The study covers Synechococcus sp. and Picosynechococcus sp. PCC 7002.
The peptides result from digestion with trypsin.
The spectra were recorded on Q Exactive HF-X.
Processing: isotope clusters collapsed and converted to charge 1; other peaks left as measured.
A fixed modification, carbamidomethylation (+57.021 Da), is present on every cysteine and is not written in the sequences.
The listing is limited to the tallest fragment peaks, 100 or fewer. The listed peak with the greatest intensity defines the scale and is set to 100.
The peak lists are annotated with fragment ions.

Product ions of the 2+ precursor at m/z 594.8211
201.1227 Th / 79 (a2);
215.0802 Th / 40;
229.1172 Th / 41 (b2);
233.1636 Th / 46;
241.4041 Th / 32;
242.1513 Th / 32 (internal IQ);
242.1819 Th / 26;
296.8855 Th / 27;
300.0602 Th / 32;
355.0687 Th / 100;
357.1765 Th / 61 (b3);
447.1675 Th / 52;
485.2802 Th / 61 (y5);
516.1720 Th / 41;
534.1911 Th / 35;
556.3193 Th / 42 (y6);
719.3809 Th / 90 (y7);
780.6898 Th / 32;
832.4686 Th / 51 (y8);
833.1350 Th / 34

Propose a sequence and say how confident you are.
DIQIYAPVGGR - 0.99

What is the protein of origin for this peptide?
B12-binding domain-containing radical SAM protein (L3556_12930, A0ABT6F220, Candidatus Synechococcus), residues 71 to 81.

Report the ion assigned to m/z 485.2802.
The ion y5 accounts for m/z 485.2802: the last 5 residues (PVGGR), charge 1+.